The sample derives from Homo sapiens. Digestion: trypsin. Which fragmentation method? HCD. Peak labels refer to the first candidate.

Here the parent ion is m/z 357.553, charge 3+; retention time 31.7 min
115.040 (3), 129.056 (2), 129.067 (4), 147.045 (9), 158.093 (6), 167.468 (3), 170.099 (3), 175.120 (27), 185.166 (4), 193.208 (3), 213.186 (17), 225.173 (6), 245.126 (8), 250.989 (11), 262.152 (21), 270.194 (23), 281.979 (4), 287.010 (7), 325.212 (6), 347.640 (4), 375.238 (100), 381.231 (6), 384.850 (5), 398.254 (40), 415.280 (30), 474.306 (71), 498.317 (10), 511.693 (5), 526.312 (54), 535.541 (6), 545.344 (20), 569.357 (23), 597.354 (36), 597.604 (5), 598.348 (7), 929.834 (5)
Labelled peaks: y1 +R at 175.12, y2 +S at 262.15, y3 +L at 375.24, y4 +V at 474.31, y5 +A at 545.34, b2 +RL at 270.19, b3 +Q at 398.25, b4 +Q at 526.31, b5 +A at 597.35, y1-NH3 at 158.09, y2-NH3 at 245.13, b3-NH3 at 381.23, a4 at 498.32, a5 at 569.36
Sequence: RLQQAVLSR
Probability correct: 0.99
Mods: none
Calculated monoisotopic mass: 1069.6356 Da
Share of listed intensity explained: 75%
Cleavages seen: 7 of 8
From protein: BRISC complex subunit Abraxas 2 (ABRAXAS2, Q15018)
Position in protein: 260-268
Protein's organism: Homo sapiens
Precursor neutral mass: 1069.637 Da